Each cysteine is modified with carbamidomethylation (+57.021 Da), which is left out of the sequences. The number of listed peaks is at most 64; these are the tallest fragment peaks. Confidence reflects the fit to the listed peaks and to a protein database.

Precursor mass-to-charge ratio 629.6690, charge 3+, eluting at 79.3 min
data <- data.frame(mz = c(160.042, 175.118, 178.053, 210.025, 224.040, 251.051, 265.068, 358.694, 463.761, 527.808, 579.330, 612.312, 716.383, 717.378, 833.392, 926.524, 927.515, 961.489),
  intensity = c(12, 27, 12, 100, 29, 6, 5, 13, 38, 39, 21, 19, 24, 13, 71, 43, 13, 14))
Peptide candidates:
1. RFQGATGDKPLHYLQR: probable, 90%
PTMs: none | Calculated mass: 1885.9911 Da | Precursor mass error: -3.1 ppm | Bonds covered: 5 of 15 | Taxon: Pseudomonas putida | Order not fixed by the main ion series: R1-D8, P10-L11, Y13-Q15
Matched peaks: 833.392 b8; 926.524 y7; 527.808 y8^2; 463.761 y7^2; 175.118 y1; 716.383 y5; 579.330 y4; 961.489 b9; 358.694 y5^2

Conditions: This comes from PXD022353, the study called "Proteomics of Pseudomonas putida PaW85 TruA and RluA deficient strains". Taxon: Pseudomonas putida KT2440. Sample details: strain: PaW85 (KT2440 isogenic); material: whole cells; genotype: wild type; medium: M9 glucose + casamino acids; time: mid-log phase. Protein digestion was performed with trypsin. Mass spectrometer used: LTQ Orbitrap XL.